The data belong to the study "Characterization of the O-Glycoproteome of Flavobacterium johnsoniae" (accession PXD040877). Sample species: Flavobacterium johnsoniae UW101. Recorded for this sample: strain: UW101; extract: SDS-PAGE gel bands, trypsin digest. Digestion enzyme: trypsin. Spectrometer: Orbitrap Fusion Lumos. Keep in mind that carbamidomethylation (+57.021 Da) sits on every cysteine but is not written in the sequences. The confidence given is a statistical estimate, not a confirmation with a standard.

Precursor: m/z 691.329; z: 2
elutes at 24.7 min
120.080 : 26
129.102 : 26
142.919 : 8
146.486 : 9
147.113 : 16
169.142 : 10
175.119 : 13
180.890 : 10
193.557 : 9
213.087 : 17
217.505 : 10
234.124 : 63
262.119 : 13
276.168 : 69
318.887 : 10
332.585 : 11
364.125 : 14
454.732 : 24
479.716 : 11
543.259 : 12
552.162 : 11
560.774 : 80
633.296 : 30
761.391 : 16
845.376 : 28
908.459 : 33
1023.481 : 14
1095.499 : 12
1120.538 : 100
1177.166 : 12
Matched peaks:
175.119 y1
276.168 y2
633.296 y5
761.391 y6
908.459 y7
454.732 y7++
1023.481 y8
1120.538 y9
560.774 y9++
262.119 b2
234.124 a2
213.087 int. PD
120.080 F immonium
Proposed peptide: NFPDFKQNDTR
Conf.: 0.99
Mods: none
Formula: C60H88N18O20
Cleavages seen: 7 of 10
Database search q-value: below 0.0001
Source protein: Uroporphyrinogen-III synthase (Fjoh_0556, A5FMI7)
Protein's organism: Flavobacterium johnsoniae
Neutral mass: 1380.643 Da
Residues the ladder does not order: N1-F2, Q7-D9